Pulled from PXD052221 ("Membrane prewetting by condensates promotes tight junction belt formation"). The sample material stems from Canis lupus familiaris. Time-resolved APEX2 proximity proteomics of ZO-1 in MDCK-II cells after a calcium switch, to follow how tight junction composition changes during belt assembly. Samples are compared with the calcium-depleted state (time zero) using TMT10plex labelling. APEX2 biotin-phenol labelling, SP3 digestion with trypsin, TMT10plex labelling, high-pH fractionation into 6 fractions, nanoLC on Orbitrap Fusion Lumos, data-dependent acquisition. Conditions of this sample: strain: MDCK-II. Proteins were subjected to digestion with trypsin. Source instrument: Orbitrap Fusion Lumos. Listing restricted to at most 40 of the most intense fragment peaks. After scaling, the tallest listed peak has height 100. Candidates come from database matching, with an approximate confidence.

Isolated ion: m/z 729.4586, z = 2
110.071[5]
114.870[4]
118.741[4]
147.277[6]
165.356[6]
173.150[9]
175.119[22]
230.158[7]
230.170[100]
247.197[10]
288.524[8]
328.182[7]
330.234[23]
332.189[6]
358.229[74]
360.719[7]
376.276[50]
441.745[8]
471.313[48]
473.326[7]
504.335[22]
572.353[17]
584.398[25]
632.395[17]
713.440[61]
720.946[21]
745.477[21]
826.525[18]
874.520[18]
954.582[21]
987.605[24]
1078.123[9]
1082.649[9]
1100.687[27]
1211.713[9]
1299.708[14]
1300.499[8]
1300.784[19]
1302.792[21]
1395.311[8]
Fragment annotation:
- 376.276: y1 +K[+229.1629]
- 504.335: y2 +Q
- 632.395: y3 +Q
- 745.477: y4 +L
- 874.520: y5 +E
- 987.605: y6 +L
- 1100.687: y7 +L
- 358.229: b1 +[+229.1629]-Q
- 471.313: b2 +L
- 584.398: b3 +L
- 713.440: b4 +E
- 826.525: b5 +L
- 954.582: b6 +Q
- 1082.649: b7 +Q
- 330.234: a1
- 720.946: prec-NH3 2+
- 230.170: intact tag
Assignment: [+229.1629]-QLLELQQK[+229.1629]
Posterior probability: 0.99
Precursor error: +0.5 ppm
Explained intensity: 72%
Backbone bonds with an ion: 7 of 7
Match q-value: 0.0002
Neutral mass: 1456.903 Da